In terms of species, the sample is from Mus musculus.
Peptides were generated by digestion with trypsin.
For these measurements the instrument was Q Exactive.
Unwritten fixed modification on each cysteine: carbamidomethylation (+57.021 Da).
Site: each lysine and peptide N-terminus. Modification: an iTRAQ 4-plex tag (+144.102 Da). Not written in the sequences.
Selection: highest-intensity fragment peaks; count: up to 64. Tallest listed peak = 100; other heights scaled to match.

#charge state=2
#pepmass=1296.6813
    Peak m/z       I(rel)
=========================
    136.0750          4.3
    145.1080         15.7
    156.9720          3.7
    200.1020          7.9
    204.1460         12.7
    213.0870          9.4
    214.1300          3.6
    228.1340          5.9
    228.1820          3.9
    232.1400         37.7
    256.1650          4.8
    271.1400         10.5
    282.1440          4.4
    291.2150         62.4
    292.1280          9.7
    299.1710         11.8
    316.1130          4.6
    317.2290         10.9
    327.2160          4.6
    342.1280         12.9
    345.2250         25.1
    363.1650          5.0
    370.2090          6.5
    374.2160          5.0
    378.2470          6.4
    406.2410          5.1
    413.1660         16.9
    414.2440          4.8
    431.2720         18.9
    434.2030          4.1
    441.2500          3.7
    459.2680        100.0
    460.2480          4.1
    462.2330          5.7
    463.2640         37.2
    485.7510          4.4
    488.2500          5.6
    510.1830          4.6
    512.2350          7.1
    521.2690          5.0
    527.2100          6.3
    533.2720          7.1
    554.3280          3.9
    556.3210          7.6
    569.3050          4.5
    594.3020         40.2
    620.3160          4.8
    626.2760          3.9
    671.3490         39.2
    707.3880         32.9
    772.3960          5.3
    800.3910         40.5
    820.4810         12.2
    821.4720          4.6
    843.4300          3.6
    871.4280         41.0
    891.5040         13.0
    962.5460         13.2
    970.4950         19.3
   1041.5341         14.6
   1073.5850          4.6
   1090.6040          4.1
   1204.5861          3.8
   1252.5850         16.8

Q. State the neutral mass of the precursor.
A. Subtract 1.00728 from the m/z and multiply the result by 2: 2591.348 Da.

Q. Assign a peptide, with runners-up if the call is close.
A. {"SINPDEAVAYGAAVQAAILMGDK": "99%"}

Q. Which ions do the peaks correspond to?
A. 291.2150 (y1) | 406.2410 (y2) | 463.2640 (y3) | 594.3020 (y4) | 707.3880 (y5) | 891.5040 (y7) | 962.5460 (y8) | 1090.6040 (y9) | 232.1400 (b1) | 345.2250 (b2) | 459.2680 (b3) | 556.3210 (b4) | 671.3490 (b5) | 800.3910 (b6) | 871.4280 (b7) | 970.4950 (b8) | 1041.5341 (b9) | 1204.5861 (b10) | 1073.5850 (y9-NH3) | 327.2160 (b2-H2O) | 204.1460 (a1) | 317.2290 (a2) | 431.2720 (a3) | 772.3960 (a6) | 843.4300 (a7) | 200.1020 (int(QA)) | 213.0870 (int(PD)) | 228.1340 (int(IN)) | 256.1650 (int(AAI)) | 271.1400 (int(QAA)) | 292.1280 (int(AYG)) | 299.1710 (int(AVQ)) | 316.1130 (int(DEA)) | 342.1280 (int(PDE)) | 363.1650 (int(AYGA)) | 370.2090 (int(AAVQ)) | 413.1660 (int(PDEA)) | 512.2350 (int(PDEAV)) | 136.0750 (Imm-Y) | 145.1080 (intact tag)

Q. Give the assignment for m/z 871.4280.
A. The signal at m/z 871.4280 corresponds to b7, namely the first 7 residues (SINPDEA), charge 1+.

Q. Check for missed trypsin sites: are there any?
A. None were missed.

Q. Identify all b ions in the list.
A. b1, b2, b3, b4, b5, b6, b7, b8, b9 and b10.